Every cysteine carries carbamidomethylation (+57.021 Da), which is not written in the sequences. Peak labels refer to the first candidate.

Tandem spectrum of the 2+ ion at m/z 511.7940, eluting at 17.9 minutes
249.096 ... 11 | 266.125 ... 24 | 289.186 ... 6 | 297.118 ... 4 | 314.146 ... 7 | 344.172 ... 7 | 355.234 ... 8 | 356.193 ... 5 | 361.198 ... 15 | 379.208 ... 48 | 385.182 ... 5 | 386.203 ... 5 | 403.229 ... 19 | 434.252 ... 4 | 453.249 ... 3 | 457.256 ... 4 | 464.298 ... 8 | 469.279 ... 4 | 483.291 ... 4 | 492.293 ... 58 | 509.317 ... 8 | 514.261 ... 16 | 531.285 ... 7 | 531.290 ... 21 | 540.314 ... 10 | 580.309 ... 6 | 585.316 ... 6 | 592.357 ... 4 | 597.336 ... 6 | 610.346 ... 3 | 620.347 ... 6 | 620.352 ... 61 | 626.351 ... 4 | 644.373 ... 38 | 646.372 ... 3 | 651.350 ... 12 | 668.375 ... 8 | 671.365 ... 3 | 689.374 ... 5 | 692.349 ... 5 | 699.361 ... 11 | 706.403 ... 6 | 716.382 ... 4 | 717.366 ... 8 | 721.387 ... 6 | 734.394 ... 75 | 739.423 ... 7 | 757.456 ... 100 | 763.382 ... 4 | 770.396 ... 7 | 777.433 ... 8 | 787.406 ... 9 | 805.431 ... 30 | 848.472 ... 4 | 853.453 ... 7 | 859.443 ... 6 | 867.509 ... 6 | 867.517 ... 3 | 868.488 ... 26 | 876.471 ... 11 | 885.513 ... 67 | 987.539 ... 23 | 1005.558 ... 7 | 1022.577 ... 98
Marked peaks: 289.186: y3+ +AAK; 403.229: y4+ +N; 531.290: y5+ +Q; 644.373: y6+ +I; 757.456: y7+ +I; 885.513: y8+ +Q; 266.125: b2+ +HQ; 379.208: b3+ +I; 492.293: b4+ +I; 620.352: b5+ +Q; 734.394: b6+ +N; 805.431: b7+ +A; 876.471: b8+ +A; 386.203: y4-NH3+; 514.261: y5-NH3+; 868.488: y8-NH3+; 249.096: b2-NH3+; 361.198: b3-H2O+; 716.382: b6-H2O+; 717.366: b6-NH3+; 859.443: b8-NH3+; 464.298: a4+; 592.357: a5+; 706.403: a6+; 777.433: a7+; 848.472: a8+; 1022.577: precursor+; 314.146: internal QNA; 355.234: internal QII; 356.193: internal IQN; 385.182: internal QNAA; 469.279: internal IIQN; 483.291: internal QIIQ
Top hit: HQIIQNAAK
P(correct): 0.99
Formula: C44H75N15O13 | Explained intensity: 80% | Backbone bonds with an ion: 8 of 8 | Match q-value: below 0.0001 | Neutral mass: 1021.573 Da | Stretches of unproven order: none

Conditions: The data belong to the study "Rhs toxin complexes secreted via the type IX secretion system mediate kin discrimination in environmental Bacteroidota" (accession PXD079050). Sample species: Chryseobacterium nematophagum. Experimental condition: material: culture supernatant (secreted proteins); time: overnight culture; extract: TCA precipitation. The proteins were cleaved with trypsin. Data were collected on timsTOF HT.